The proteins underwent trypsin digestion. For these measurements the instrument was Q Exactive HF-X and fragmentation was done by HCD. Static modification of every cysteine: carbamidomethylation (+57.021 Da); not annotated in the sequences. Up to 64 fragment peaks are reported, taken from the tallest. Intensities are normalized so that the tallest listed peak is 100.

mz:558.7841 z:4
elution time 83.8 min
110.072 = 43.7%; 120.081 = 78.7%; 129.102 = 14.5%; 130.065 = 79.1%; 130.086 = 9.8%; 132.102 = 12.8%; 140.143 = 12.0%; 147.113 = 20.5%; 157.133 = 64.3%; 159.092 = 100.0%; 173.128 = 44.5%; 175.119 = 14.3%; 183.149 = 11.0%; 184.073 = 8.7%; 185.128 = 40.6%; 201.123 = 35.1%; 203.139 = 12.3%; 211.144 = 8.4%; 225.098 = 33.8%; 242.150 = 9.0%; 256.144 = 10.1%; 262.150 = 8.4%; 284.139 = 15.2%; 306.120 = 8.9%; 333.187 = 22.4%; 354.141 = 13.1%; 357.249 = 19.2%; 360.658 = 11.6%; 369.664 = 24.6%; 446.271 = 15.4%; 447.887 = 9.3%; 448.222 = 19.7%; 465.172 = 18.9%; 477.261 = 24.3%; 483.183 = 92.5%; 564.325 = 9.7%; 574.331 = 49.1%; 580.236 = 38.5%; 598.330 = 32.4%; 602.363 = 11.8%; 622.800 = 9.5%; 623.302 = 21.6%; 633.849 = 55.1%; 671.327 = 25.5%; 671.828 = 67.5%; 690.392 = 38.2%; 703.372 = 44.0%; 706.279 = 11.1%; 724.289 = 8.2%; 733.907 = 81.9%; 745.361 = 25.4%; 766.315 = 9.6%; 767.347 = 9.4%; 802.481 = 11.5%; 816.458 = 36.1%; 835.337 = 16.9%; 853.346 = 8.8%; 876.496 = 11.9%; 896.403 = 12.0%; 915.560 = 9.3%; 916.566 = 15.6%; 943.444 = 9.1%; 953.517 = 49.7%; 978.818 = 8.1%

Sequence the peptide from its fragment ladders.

With a charge of 4+, the precursor at m/z 558.7841 amounts to 2231.107 Da as a neutral molecule.

Reading the y ions from the C-terminus, with water plus a proton (19.018) as the start:
y1 175.119: +156.101 = R
y2 262.150: +87.031 = S
y3 333.187: +71.037 = A
y4 446.271: +113.084 = L/I
y? 574.331: +128.060 = a gap (could be Q, or A + G, in either order)
y? 703.372: +129.041 = E
y? 816.458: +113.086 = L/I
y? 953.517: +137.059 = H
Whole peptide (MH+) minus the last y ion: 1278.60 = a gap, left open

The b series is read from the N-terminus and starts from a proton (1.007):
b2 225.098: +224.091 = a gap (could be H + S, in either order)
b3 354.141: +129.043 = E
b4 483.183: +129.042 = E
b5 580.236: +97.053 = P
b6 766.315: +186.079 = W
b7 853.346: +87.031 = S

The complement of y 953.517 lies 426.26 from b 853.346: a gap, left open

What the steps support is [gap 224.091]EEPWS[gap 426.26]HLE[gap 128.060]LASR; they leave the rest open. L = Leu or Ile.

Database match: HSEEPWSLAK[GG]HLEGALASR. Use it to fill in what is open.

Gap 224.091 -> HS (224.091)
Gap 426.26 -> LAK[GG] (426.259)
Gap 128.060 -> GA (128.059)
Peptide mass: 2231.108 Da (calculated).

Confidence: very strong
Interpreted peaks:
| m/z | ion |
|---|---|
| 175.119 | y1 |
| 262.150 | y2 |
| 333.187 | y3 |
| 446.271 | y4 |
| 574.331 | y6 |
| 703.372 | y7 |
| 816.458 | y8 |
| 953.517 | y9 |
| 477.261 | y9^2+ |
| 598.330 | y10^2+ |
| 633.849 | y11^2+ |
| 690.392 | y12^2+ |
| 733.907 | y13^2+ |
| 225.098 | b2 |
| 354.141 | b3 |
| 483.183 | b4 |
| 580.236 | b5 |
| 766.315 | b6 |
| 853.346 | b7 |
| 465.172 | b4-H2O |
| 835.337 | b7-H2O |
| 157.133 | internal-LA-CO |
| 173.128 | internal-SL-CO |
| 185.128 | internal-LA |
| 201.123 | internal-SL |
| 242.150 | internal-GAL |
| 256.144 | internal-PW-CO |
| 284.139 | internal-PW |
| 564.325 | internal-LAK[GG]H |
| 110.072 | immonium H |
| 159.092 | immonium W |